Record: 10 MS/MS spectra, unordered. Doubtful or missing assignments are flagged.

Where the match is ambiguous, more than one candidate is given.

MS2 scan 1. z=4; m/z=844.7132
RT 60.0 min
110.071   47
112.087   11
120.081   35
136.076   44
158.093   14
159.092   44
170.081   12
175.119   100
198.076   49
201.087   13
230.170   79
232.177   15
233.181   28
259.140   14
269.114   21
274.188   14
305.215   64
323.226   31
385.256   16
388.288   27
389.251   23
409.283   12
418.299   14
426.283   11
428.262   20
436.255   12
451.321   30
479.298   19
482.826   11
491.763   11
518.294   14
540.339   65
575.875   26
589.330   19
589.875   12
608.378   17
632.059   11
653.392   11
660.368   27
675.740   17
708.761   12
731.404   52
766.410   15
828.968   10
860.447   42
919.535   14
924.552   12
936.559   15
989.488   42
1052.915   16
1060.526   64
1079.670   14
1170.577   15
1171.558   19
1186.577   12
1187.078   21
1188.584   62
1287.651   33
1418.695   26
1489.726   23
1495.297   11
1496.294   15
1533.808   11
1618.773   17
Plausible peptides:
1. (+304.21)-K(+304.21)NLDVM(+15.99)K(+304.21)EAMVQAEEAAAEITR, confident
Share of listed intensity explained: 50%
From protein: Nucleolar protein 56 (NOP56, O00567)
Location: 416-437
Order not fixed by the main ion series: K1-N2, M6-K7, I20-T21
Fragment annotation:
112.09 → immonium R-NH3
158.09 → y1-NH3
175.12 → y1
201.09 → int. EA
259.14 → y2-NH3
305.22 → tag ion
389.25 → y3
426.28 → b2^2
482.83 → b3^2
518.29 → y4
540.34 → b4^2
589.33 → y5
589.88 → b5^2
653.39 → b9^3
660.37 → y6
731.40 → y7
860.45 → y8
989.49 → y9
1060.53 → y10
1079.67 → b4
1170.58 → y11-H2O
1171.56 → y11-NH3
1188.58 → y11
1287.65 → y12
1418.70 → y13
1489.73 → y14
1618.77 → y15

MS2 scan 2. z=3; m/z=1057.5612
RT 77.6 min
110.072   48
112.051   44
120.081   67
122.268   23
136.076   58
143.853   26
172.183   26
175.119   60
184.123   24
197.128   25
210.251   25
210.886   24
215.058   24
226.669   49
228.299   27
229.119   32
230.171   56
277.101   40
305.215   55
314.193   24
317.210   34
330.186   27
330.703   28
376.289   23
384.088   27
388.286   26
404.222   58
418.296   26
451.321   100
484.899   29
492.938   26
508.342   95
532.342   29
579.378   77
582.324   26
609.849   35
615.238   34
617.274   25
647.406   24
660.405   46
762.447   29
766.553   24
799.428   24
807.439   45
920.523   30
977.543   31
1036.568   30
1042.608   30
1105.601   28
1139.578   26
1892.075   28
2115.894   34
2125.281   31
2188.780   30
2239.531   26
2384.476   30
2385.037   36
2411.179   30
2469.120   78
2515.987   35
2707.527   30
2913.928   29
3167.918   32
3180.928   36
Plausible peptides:
1. (+304.21)-VQQM(+15.99)IGQIDGLISQLEM(+15.99)DQQAGK(+304.21), fairly confident
Share of listed intensity explained: 24%
From protein: Mitochondrial proton/calcium exchanger protein (LETM1, O95202)
Location: 612-634
Order not fixed by the main ion series: V1-Q2, I8-Q20
Fragment annotation:
305.22 → tag ion
376.29 → a1
451.32 → y1
508.34 → y2
532.34 → b2
579.38 → y3
660.41 → b3
807.44 → b4
920.52 → b5
977.54 → b6
1105.60 → b7

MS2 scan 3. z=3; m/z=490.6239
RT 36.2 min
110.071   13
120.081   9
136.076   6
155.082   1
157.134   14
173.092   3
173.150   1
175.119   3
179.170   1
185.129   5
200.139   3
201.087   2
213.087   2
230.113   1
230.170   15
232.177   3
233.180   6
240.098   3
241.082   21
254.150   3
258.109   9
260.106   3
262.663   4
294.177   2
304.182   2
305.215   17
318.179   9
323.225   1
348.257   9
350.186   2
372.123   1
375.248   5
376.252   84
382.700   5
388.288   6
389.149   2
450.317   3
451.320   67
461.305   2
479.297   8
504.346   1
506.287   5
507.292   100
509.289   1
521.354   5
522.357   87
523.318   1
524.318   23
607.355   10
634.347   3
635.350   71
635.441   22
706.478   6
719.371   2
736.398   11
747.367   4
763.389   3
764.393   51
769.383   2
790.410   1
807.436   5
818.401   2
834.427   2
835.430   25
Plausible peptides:
1. (+304.21)-AMQEALAK(+304.21), confident
Share of listed intensity explained: 78%
From protein: Eukaryotic translation initiation factor 5B (EIF5B, O60841)
Location: 343-350
Order not fixed by the main ion series: none
Fragment annotation:
157.13 → int. AL-CO
173.09 → int. EA-CO
185.13 → int. AL
201.09 → int. EA
230.11 → int. QE-CO
240.10 → int. QE-H2O
258.11 → int. QE
260.11 → int. MQ
305.22 → tag ion
348.26 → a1
376.25 → b1
389.15 → int. MQE
451.32 → y1
479.30 → a2
504.35 → y2-H2O
507.29 → b2
522.36 → y2
607.36 → a3
635.35 → b3
635.44 → y3
706.48 → y4
736.40 → a4
747.37 → b4-NH3
764.39 → b4
807.44 → a5
818.40 → b5-NH3
835.43 → b5

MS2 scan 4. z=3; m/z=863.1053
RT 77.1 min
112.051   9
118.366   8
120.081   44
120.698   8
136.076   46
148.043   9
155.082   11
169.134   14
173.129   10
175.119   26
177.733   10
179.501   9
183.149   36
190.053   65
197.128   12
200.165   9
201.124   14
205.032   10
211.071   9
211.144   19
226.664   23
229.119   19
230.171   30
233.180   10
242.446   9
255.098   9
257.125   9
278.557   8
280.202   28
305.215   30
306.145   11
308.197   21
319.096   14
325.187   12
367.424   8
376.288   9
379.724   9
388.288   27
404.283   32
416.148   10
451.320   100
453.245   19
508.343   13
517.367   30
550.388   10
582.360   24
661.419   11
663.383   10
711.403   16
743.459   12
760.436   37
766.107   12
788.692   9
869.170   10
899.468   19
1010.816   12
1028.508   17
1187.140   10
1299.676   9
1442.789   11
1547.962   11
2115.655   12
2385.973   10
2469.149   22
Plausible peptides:
1. (+42.01)-M(+15.99)EPPLPVGAQPLATVEGMEMK(+304.21), fairly confident
Share of listed intensity explained: 32%
From protein: Inositol polyphosphate 5-phosphatase OCRL (OCRL, Q01968)
Location: 1-21
Order not fixed by the main ion series: P4-V15, G17-M18
Fragment annotation:
190.05 → b1
255.10 → b2-CH4SO
257.13 → int. GAQ
305.22 → tag ion
308.20 → int. PPL
319.10 → b2
325.19 → int. PVGA
416.15 → b3
451.32 → y1
453.25 → int. PVGAQ
582.36 → y2
711.40 → y3
899.47 → y5
1028.51 → y6

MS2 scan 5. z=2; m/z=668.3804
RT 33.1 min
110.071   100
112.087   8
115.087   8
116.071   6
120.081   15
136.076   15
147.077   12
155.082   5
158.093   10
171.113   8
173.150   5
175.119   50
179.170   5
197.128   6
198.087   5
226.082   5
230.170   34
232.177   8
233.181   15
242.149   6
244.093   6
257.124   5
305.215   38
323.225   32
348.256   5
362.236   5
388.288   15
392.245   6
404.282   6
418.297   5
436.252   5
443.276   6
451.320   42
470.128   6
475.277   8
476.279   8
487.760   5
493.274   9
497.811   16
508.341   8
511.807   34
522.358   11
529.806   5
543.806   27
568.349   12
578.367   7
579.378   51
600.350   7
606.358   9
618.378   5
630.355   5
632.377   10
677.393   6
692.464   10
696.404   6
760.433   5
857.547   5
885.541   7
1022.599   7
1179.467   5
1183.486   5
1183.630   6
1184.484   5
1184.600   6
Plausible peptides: no peptide assigned

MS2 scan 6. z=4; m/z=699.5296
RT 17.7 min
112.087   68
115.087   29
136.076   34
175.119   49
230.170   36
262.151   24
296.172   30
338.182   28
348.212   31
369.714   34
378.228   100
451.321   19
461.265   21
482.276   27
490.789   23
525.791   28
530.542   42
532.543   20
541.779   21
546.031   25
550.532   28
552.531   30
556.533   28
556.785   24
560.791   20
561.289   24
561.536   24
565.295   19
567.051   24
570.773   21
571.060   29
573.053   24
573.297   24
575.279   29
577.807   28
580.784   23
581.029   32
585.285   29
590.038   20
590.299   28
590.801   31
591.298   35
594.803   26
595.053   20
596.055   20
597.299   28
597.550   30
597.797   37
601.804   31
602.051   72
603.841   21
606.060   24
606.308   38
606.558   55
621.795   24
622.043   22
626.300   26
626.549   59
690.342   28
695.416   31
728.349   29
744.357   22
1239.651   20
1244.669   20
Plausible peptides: none found

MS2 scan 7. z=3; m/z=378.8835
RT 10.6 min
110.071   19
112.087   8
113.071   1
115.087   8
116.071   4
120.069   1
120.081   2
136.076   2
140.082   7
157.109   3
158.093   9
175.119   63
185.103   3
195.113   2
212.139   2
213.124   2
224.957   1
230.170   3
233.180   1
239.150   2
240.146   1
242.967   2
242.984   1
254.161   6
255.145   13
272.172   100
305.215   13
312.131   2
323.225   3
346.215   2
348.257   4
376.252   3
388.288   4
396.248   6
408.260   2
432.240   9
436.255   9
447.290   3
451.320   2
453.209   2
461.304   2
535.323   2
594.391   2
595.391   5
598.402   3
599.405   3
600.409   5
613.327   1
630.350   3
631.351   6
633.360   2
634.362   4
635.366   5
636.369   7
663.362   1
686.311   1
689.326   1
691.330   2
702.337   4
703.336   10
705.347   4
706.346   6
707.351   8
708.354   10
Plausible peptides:
1. (+304.21)-MVRGDPR, tentative
Fragment annotation:
112.09 → immonium R-NH3
157.11 → y1-H2O
158.09 → y1-NH3
175.12 → y1
254.16 → y2-H2O
255.15 → y2-NH3
272.17 → y2
305.22 → tag ion
346.22 → b3^2
408.26 → a1
432.24 → b5^2
436.26 → b1
535.32 → b2

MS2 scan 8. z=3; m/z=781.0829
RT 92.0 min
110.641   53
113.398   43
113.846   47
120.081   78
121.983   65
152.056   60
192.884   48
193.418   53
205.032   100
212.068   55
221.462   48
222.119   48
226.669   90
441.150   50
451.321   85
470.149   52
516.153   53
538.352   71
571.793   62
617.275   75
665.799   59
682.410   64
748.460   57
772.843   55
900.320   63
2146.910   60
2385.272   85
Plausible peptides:
1. (+304.21)-LYTVCDVAM(+15.99)NIIM(+15.99)SK(+304.21), doubtful
Fragment annotation:
451.32 → y1
538.35 → y2
682.41 → b3

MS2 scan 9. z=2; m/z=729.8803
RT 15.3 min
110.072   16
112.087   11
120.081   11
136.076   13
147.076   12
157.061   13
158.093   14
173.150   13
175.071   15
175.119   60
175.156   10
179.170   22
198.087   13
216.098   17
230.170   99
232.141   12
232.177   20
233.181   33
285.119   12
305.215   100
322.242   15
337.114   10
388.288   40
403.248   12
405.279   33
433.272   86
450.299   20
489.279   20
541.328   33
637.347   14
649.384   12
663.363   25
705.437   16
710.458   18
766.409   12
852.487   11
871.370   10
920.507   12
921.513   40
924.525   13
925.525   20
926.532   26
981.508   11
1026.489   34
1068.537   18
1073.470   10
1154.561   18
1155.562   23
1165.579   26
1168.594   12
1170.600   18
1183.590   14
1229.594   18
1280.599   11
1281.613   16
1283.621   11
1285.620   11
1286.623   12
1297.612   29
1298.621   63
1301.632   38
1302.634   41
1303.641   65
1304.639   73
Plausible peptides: no peptide assigned

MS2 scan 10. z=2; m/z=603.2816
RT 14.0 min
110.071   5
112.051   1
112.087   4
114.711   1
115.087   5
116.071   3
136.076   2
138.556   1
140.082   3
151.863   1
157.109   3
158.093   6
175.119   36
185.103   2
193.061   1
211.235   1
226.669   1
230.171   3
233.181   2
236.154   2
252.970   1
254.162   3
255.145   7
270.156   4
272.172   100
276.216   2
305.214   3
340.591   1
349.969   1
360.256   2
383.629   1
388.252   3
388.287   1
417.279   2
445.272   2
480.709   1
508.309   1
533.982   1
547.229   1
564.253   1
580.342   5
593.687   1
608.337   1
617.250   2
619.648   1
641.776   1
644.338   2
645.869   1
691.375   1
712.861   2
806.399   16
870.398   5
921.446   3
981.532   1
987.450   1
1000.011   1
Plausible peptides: no reliable match

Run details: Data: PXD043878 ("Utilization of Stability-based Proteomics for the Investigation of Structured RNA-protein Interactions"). Organism of origin: Homo sapiens. The sample: strain: LNCaP; material: nuclear lysate. Protease for the digest: trypsin. Spectra were acquired by HCD fragmentation; the instrument was Orbitrap Exploris 480.